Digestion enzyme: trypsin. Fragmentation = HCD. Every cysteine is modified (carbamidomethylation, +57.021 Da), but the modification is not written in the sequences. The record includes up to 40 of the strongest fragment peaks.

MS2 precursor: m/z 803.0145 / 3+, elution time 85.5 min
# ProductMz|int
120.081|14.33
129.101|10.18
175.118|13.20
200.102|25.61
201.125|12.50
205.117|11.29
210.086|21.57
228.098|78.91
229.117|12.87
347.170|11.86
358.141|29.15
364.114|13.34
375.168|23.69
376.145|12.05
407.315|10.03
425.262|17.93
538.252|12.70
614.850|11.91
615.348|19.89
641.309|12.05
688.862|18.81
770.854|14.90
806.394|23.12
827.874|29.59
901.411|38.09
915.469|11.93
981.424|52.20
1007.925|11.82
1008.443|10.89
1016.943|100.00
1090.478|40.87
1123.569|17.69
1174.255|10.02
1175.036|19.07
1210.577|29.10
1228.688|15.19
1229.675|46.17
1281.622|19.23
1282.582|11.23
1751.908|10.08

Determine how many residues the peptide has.
A total of 20 residues.

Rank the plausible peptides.
[Acetyl]-NAFACFDEEASGFIHEDHLR
Probability correct: 99%

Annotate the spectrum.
{"175.12": "y1", "425.26": "y3", "806.39": "y6", "1123.57": "y9", "1210.58": "y10", "1281.62": "y11", "641.31": "y11(2+)", "827.87": "y14(2+)", "901.41": "y15(2+)", "981.42": "y16(2+)", "1016.94": "y17(2+)", "1090.48": "y18(2+)", "228.10": "b2", "375.17": "b3", "1007.93": "y17-18(2+)", "1008.44": "y17-17(2+)", "210.09": "b2-18", "358.14": "b3-17", "200.10": "a2", "347.17": "a3", "120.08": "imm F"}

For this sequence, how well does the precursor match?
The deviation from the calculated m/z of 803.0184 is -4.9 ppm.

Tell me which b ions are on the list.
b2 and b3.

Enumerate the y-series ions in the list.
y1, y3, y6, y9, y10, y11, y14, y15, y16, y17 and y18.

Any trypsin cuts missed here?
Missed cleavages: none.